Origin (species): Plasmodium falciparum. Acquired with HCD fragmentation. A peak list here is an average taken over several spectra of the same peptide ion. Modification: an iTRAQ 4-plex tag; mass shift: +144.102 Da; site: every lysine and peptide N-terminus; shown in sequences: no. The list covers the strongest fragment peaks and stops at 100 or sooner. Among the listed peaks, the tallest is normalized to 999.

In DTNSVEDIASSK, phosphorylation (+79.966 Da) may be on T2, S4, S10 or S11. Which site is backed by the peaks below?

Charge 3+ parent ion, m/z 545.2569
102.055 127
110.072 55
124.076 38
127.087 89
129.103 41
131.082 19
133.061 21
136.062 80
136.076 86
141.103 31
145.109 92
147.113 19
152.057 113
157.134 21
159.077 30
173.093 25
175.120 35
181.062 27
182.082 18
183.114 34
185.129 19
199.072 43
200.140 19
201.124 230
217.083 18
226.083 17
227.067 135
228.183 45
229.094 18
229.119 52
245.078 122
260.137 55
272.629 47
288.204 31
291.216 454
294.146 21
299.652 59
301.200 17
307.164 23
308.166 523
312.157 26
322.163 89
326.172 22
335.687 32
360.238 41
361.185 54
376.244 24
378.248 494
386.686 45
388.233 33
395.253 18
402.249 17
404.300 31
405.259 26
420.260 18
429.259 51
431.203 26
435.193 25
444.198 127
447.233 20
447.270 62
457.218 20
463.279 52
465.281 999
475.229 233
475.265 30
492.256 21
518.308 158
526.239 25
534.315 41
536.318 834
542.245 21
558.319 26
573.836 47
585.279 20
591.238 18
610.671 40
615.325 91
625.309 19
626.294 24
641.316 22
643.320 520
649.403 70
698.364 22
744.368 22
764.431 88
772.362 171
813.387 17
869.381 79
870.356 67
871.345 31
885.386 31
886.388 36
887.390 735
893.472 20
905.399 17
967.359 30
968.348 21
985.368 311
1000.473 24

For b2 at 361.185 and b3 at 475.229, S4 gives a match and placement on T2 gives none. y3 at 465.281, y4 at 536.318 and b7 at 985.368 can be explained by S4 but not by S10. With the modification on S4 there is a fit to y2 at 378.248, y3 at 465.281 and y4 at 536.318; with it on S11 there is not. Site = S4; peptide = DTNS[Phospho]VEDIASSK.

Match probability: 99%
Labelled peaks: 102.055 (immonium E), 131.082 (int AS-CO), 145.109 (intact tag), 157.134 (int IA-CO), 159.077 (int AS), 185.129 (int IA), 201.124 (int VE-CO), 217.083 (int ED-CO), 227.067 (int ED-H2O), 229.119 (int VE), 245.078 (int ED), 260.137 (b1), 291.216 (y1), 360.238 (y2-H2O), 361.185 (b2), 378.248 (y2), 447.270 (y3-H2O), 457.218 (b3-H2O), 465.281 (y3), 475.229 (b3), 518.308 (y4-H2O), 536.318 (y4), 643.320 (b5-H3PO4), 649.403 (y5), 764.431 (y6), 772.362 (b6-H3PO4), 887.390 (b7-H3PO4), 893.472 (y7), 967.359 (b7-H2O), 968.348 (b7-NH3), 985.368 (b7), 1000.473 (b8-H3PO4)